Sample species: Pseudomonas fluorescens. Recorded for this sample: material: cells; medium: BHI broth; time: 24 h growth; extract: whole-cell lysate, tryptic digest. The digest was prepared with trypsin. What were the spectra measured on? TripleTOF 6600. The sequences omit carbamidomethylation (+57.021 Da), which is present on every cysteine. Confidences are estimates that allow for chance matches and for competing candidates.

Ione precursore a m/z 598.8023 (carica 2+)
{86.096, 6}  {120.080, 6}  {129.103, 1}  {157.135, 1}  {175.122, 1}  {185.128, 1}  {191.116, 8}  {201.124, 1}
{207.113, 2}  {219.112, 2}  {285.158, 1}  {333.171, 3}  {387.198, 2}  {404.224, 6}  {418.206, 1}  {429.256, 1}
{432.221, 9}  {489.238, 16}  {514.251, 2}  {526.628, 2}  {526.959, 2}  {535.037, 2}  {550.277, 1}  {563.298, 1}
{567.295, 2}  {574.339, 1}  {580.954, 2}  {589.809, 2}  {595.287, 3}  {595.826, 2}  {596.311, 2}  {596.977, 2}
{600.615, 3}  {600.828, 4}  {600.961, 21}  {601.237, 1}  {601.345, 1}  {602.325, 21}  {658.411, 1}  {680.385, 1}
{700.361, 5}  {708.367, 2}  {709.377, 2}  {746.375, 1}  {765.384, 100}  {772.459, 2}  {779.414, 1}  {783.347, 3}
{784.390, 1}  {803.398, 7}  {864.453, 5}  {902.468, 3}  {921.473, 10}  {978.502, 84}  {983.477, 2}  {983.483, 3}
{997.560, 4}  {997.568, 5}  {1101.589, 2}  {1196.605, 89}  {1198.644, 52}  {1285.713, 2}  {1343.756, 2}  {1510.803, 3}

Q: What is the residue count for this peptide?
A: It contains 11 residues.

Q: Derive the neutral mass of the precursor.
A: 1195.590 Da. Working: subtract the proton mass 1.00728 from the m/z, then multiply by 2.

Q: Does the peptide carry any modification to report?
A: No, there is none to report.

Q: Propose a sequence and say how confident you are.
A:
1. AFGGVYIANER: 0.99

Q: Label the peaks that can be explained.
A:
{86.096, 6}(immonium L/I)  {120.080, 6}(immonium F)  {129.103, 1}(unknown)  {157.135, 1}(internal IA-CO)  {175.122, 1}(y(1))  {185.128, 1}(internal IA)  {191.116, 8}(a(2))  {201.124, 1}(unknown)
{207.113, 2}(unknown)  {219.112, 2}(b(2))  {285.158, 1}(unknown)  {333.171, 3}(unknown)  {387.198, 2}(unknown)  {404.224, 6}(unknown)  {418.206, 1}(y(3))  {429.256, 1}(unknown)
{432.221, 9}(b(5))  {489.238, 16}(y(4))  {514.251, 2}(unknown)  {526.628, 2}(unknown)  {526.959, 2}(unknown)  {535.037, 2}(unknown)  {550.277, 1}(unknown)  {563.298, 1}(y(10)++)
{567.295, 2}(a(6))  {574.339, 1}(unknown)  {580.954, 2}(unknown)  {589.809, 2}(precursor-H2O++)  {595.287, 3}(b(6))  {595.826, 2}(unknown)  {596.311, 2}(unknown)  {596.977, 2}(unknown)
{600.615, 3}(unknown)  {600.828, 4}(unknown)  {600.961, 21}(unknown)  {601.237, 1}(unknown)  {601.345, 1}(unknown)  {602.325, 21}(y(5))  {658.411, 1}(unknown)  {680.385, 1}(unknown)
{700.361, 5}(unknown)  {708.367, 2}(b(7))  {709.377, 2}(unknown)  {746.375, 1}(unknown)  {765.384, 100}(y(6))  {772.459, 2}(unknown)  {779.414, 1}(b(8))  {783.347, 3}(unknown)
{784.390, 1}(unknown)  {803.398, 7}(unknown)  {864.453, 5}(y(7))  {902.468, 3}(unknown)  {921.473, 10}(y(8))  {978.502, 84}(y(9))  {983.477, 2}(unknown)  {983.483, 3}(unknown)
{997.560, 4}(unknown)  {997.568, 5}(unknown)  {1101.589, 2}(unknown)  {1196.605, 89}(precursor)  {1198.644, 52}(unknown)  {1285.713, 2}(unknown)  {1343.756, 2}(unknown)  {1510.803, 3}(unknown)

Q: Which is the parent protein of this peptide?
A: Alkene reductase (C7A10_08645, A0A2T0IF89), residues 277 to 287; it is shared, with other genes numbering 5.

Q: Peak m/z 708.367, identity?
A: Peak at m/z 708.367, assigned b(7): the first 7 residues (AFGGVYI), charge 1+.